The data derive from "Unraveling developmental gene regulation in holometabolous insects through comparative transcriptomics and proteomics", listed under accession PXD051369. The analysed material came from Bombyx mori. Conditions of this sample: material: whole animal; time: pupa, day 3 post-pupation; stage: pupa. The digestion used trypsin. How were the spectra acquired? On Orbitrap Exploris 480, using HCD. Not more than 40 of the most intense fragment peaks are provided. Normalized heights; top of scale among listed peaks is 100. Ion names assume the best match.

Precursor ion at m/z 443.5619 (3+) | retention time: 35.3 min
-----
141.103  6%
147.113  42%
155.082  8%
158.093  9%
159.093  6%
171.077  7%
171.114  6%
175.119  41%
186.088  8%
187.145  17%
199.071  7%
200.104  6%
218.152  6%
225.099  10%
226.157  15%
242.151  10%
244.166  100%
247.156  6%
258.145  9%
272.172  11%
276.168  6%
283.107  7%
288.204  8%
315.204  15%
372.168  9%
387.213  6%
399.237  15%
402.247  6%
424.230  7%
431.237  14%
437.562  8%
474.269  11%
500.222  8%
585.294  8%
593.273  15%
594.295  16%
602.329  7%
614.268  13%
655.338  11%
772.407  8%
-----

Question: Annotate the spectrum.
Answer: [(147.113, "y1"), (218.152, "y2"), (474.269, "y5"), (602.329, "y6"), (225.099, "b2"), (372.168, "b3"), (500.222, "b4"), (614.268, "b5"), (437.562, "prec-H2O³⁺")]

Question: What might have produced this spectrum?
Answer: HSFQNLQANAAK 99%

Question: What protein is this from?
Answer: Endophilin-A (A0A8R2LXB7), residues 150 to 161; number of other genes with the same peptide: 3.

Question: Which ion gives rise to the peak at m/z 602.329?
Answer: The peak at m/z 602.329 is assigned to y6, which represents the last 6 residues (QANAAK), charge 1+.

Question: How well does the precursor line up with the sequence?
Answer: Against the calculated m/z of 443.5617, the error is +0.4 ppm.

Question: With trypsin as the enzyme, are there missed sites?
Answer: None present.